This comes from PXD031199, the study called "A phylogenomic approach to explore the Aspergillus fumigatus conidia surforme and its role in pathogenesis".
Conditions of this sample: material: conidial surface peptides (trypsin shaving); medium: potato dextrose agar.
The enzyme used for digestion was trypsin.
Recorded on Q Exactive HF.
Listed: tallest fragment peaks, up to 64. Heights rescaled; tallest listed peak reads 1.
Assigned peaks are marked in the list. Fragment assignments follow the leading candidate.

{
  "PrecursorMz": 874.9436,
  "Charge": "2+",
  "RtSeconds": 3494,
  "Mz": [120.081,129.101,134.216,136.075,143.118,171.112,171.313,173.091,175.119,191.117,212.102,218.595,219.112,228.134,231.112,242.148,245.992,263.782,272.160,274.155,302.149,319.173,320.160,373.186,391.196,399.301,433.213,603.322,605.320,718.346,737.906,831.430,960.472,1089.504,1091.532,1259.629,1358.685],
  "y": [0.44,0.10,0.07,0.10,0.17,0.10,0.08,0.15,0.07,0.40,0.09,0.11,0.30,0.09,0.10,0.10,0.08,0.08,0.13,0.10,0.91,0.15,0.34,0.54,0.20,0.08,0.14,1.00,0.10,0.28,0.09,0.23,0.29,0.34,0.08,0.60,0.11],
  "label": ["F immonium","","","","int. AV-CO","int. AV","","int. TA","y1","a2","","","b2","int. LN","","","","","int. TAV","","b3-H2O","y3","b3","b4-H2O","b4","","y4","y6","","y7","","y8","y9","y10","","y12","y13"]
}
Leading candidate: AFTAVGLEEIDGLNSGR (confident)
Modified residues: none; Chemical formula: C75H121N21O27; Share of listed intensity explained: 84%; Cleavages seen: 12 of 16; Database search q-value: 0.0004; Precursor neutral mass: 1747.873 Da